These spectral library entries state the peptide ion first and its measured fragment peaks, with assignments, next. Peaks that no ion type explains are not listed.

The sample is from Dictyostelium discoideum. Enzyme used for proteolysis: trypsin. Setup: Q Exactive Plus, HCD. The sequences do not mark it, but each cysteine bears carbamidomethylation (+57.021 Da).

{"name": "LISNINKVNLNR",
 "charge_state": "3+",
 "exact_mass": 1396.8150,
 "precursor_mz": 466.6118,
 "ms2": {"158.092": [2, "y1-NH3+"], "173.128": [4, "int IS-CO"], "175.119": [8, "y1+"], "183.113": [4, "int IS-H2O"], "199.181": [58, "a2+"], "200.140": [7, "int NI-CO"], "201.123": [3, "int IS"], "202.082": [21, "int SN"], "214.119": [5, "int VN"], "227.176": [17, "b2+"], "228.134": [5, "int NI"], "243.145": [4, "int NK"], "272.135": [3, "y2-NH3+"], "289.162": [3, "y2+"], "315.167": [4, "int ISN"], "372.231": [3, "y6++"], "402.247": [3, "y3+"], "429.255": [5, "y7++"], "460.607": [5, "p-H2O+++"], "485.796": [4, "y8++"], "499.260": [3, "y4-NH3+"], "516.290": [15, "y4+"], "542.815": [4, "y9++"], "577.331": [1, "y10-H2O++"], "577.820": [8, "y10-NH3++"], "586.332": [100, "y10++"], "615.358": [18, "y5+"], "642.874": [11, "y11++"], "743.455": [9, "y6+"], "840.475": [2, "y7-NH3+"], "857.500": [15, "y7+"]}}
Confidence: 99%

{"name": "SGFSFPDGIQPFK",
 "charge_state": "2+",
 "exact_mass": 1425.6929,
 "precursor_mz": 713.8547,
 "ms2": {"129.102": [15, "y1-H2O+"], "130.086": [3, "y1-NH3+"], "145.061": [3, "b2+"], "147.112": [14, "y1+"], "207.113": [10, "int FS-CO"], "213.088": [5, "int PD"], "217.099": [5, "int FS-H2O"], "217.134": [5, "int FP-CO"], "235.108": [4, "int FS"], "245.129": [4, "int FP"], "270.108": [15, "int PDG"], "292.129": [20, "b3+"], "294.181": [13, "y2+"], "361.151": [25, "b4-H2O+"], "379.163": [10, "b4+"], "383.193": [6, "int PDGI"], "391.234": [38, "y3+"], "451.247": [4, "y8++"], "498.236": [6, "a5+"], "501.286": [5, "y4-H2O+"], "502.269": [10, "y4-NH3+"], "508.217": [25, "b5-H2O+"], "511.250": [12, "int PDGIQ"], "519.294": [5, "y4+"], "526.231": [18, "b5+"], "632.375": [3, "y5+"], "689.401": [10, "y6+"], "704.843": [4, "p-H2O++"], "804.428": [4, "y7+"], "901.477": [100, "y8+"], "1036.471": [4, "b10+"], "1048.548": [11, "y9+"], "1135.581": [21, "y10+"]}}
Confidence: 99%

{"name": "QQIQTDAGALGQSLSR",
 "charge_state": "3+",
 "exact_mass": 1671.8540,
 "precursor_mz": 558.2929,
 "ms2": {"129.066": [10, "int AG"], "143.118": [3, "int LG-CO"], "158.092": [4, "y1-NH3+"], "171.114": [4, "int LG"], "175.120": [17, "y1+"], "186.087": [8, "int GQ"], "240.098": [4, "b2-NH3+"], "242.150": [9, "int QI"], "257.126": [4, "b2+"], "262.151": [17, "y2+"], "353.183": [9, "b3-NH3+"], "375.235": [4, "y3+"], "380.719": [12, "y7++"], "462.268": [19, "y4+"], "590.328": [17, "y5+"], "630.327": [4, "y6-NH3+"], "647.349": [100, "y6+"], "696.332": [4, "b6-H2O+"], "714.342": [5, "b6+"], "760.430": [25, "y7+"], "824.386": [4, "b8-H2O+"], "842.402": [9, "b8+"], "888.488": [9, "y9+"], "895.424": [5, "b9-H2O+"], "896.429": [5, "b9-H2O+ iso1"], "913.438": [31, "b9+"]}}
Confidence: 99%

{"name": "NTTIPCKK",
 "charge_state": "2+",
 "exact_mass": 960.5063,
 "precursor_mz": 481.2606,
 "ms2": {"129.102": [31, "y1-H2O+"], "130.086": [4, "y1-NH3+"], "147.113": [5, "y1+"], "188.103": [29, "a2+"], "198.087": [4, "b2-H2O+"], "216.098": [37, "b2+"], "230.095": [12, "int PC-CO"], "258.091": [29, "int PC"], "275.208": [17, "y2+"], "289.133": [13, "int CK"], "299.134": [16, "b3-H2O+"], "373.718": [3, "y6++"], "386.185": [21, "int PCK"], "412.218": [5, "b4-H2O+"], "424.240": [6, "y7++"], "435.240": [9, "y3+"], "472.256": [31, "p-H2O++"], "472.751": [22, "p-NH3++"], "532.292": [100, "y4+"], "645.371": [18, "y5+"], "746.422": [35, "y6+"]}}
Confidence: 99%